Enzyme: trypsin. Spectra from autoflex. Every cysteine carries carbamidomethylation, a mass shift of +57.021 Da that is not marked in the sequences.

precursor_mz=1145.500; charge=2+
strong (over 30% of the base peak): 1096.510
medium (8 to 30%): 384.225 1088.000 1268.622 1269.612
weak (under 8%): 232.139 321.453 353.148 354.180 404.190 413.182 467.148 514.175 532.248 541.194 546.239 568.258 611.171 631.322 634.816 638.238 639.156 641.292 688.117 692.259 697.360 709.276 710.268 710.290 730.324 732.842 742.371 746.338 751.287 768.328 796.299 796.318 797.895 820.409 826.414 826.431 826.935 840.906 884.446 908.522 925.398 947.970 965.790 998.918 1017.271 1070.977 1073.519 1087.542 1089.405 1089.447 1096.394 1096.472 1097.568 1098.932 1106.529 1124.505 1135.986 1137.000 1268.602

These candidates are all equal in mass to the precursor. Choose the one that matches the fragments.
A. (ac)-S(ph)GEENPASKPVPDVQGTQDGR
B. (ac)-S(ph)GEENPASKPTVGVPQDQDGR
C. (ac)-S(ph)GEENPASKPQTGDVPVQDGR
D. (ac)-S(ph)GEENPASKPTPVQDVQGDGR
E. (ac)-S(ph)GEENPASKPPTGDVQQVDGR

D, sequence (ac)-S(ph)GEENPASKPTPVQDVQGDGR. Match counts for b and y ions: 7 for A, 7 for B, 7 for C, 11 for D and 7 for E.

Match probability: 0.99
Peak labels: 232.14 -> y2; 404.19 -> y4; 532.25 -> y5; 631.32 -> y6; 746.34 -> y7; 1268.62 -> y12; 634.82 -> y12++; 742.37 -> y14++; 826.43 -> y16++; 947.97 -> y18++; 639.16 -> b5; 541.19 -> b5-H3PO4; 638.24 -> b6-H3PO4; 709.28 -> b7-H3PO4; 796.32 -> b8-H3PO4; 611.17 -> a5; 1096.51 -> precursor-H3PO4++; 1137.00 -> precursor-NH3++; 384.23 -> internal-PASK; 826.94 -> y16++ M+1